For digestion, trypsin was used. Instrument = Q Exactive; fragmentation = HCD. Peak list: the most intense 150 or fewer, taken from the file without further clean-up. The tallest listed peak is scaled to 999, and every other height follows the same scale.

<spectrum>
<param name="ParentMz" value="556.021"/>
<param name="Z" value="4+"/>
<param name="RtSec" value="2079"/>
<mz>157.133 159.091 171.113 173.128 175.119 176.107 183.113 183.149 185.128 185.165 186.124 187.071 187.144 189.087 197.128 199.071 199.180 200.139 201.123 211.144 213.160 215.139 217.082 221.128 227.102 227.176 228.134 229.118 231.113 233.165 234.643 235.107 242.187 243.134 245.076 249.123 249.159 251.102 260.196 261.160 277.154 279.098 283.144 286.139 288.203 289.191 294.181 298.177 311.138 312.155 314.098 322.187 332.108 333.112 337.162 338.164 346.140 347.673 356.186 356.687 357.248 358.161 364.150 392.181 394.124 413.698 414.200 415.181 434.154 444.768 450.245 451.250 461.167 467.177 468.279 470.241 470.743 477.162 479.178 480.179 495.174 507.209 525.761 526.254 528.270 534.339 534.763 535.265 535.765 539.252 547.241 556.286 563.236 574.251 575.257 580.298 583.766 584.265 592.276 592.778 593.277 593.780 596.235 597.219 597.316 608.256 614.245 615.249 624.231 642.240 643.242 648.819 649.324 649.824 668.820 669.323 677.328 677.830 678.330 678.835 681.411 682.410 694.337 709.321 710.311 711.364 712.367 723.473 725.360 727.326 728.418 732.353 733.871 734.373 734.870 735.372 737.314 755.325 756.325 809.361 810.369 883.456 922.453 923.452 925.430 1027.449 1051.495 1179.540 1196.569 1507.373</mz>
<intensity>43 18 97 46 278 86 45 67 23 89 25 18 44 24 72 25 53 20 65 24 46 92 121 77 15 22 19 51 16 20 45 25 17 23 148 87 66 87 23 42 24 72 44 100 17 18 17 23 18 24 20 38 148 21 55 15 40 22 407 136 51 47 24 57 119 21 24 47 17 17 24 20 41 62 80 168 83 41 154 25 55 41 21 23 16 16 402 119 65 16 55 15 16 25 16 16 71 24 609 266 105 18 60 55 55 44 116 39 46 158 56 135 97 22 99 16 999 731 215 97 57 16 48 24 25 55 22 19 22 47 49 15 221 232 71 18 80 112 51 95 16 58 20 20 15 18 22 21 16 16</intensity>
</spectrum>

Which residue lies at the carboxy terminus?
Arginine (R).

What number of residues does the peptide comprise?
It has 18 residues.

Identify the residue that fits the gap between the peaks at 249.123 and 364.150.
It works out to 115.027, which fits aspartate (D) (residue mass 115.027).

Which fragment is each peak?
y1 175.12; y3 468.28; y3^2 234.64; y4 597.32; y5 711.36; y5^2 356.19; y6^2 413.70; y7^2 470.24; y8^2 534.76; y9^2 592.28; y10^2 648.82; y11^2 677.33; y12^2 733.87; b2 249.12; b3 364.15; b4 479.18; b5 642.24; b6 755.33; b8 925.43; y4-NH3 580.30; y5-NH3 694.34; y5-NH3^2 347.67; y6-NH3 809.36; y7-NH3 922.45; y8-NH3 1051.50; y8-H2O^2 525.76; y8-NH3^2 526.25; y9-NH3^2 583.77; y11-NH3^2 668.82; y12-NH3^2 725.36; b2-H2O 231.11; b3-H2O 346.14; b4-H2O 461.17; b5-H2O 624.23; b6-H2O 737.31; a2 221.13; a5 614.25; a6 727.33; int(IG) 171.11; int(TD-CO) 189.09; int(TD-H2O) 199.07; int(LI-CO) 199.18; int(ID-CO) 201.12; int(EI-CO) 215.14; int(TD) 217.08; int(LI) 227.18; int(ID) 229.12; int(EI) 243.13; int(DE) 245.08; int(YL-CO) 249.16; int(DY-CO) 251.10; int(YL) 277.15; int(DY) 279.10; int(GID) 286.14; int(TDD-H2O) 314.10; int(TDD) 332.11; int(IDE) 358.16; int(DYL) 392.18; int(DDY) 394.12; int(GIDE) 415.18; int(TDDY) 495.17; int(DDYL) 507.21; int(TDD) 13C 333.11; y5^2 13C 356.69; y7^2 13C 470.74; b4 13C 480.18; y8^2 13C 535.27; y8^2 13C2 535.77; y9-NH3^2 13C 584.27; y9^2 13C 592.78; y9^2 13C2 593.28; y9^2 13C3 593.78; a5 13C 615.25; b5 13C 643.24; y10^2 13C 649.32; y10^2 13C2 649.82; y11-NH3^2 13C 669.32; y11^2 13C 677.83; y11^2 13C2 678.33; y11^2 13C3 678.84; y5 13C 712.37; y12^2 13C 734.37; y12^2 13C2 734.87; y12^2 13C3 735.37; b6 13C 756.33; y6-NH3 13C 810.37; y7-NH3 13C 923.45

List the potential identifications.
FTDDYLIGIDEIDNEHRR (secure)